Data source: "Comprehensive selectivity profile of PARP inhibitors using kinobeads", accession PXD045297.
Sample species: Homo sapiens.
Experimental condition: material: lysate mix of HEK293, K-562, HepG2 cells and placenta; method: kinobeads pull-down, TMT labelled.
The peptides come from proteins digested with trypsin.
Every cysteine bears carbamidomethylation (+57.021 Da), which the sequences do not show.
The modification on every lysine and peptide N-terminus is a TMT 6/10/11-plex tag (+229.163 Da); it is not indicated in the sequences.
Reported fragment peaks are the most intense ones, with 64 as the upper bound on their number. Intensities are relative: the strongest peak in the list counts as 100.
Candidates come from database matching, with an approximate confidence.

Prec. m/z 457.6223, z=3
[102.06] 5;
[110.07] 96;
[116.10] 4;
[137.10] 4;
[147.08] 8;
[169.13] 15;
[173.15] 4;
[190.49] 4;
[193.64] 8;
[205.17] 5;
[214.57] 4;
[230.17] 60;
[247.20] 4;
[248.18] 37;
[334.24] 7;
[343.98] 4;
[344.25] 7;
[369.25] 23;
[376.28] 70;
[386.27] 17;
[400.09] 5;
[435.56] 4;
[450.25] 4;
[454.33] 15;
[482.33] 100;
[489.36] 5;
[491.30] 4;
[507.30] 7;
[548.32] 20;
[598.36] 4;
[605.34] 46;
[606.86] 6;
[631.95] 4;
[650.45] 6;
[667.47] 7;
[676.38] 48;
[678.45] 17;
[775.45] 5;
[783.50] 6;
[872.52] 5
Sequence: RIPVAGGDK
Probability correct: 0.99
Lower-ranked matches: -
Theoretical neutral mass: 1369.8447 Da; Mass error: +0.2 ppm; Intensity explained: 56%; Backbone bonds with an ion: 7 of 8; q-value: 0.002; Taxon: Homo sapiens; Peptide ends: one end was not made by the enzyme
Fragment assignments:
193.64: b1++
230.17: tag ion
376.28: y1+
386.27: b1+
482.33: b2-NH3+
491.30: y2+
548.32: y3+
605.34: y4+
676.38: y5+
678.45: b4-NH3+
775.45: y6+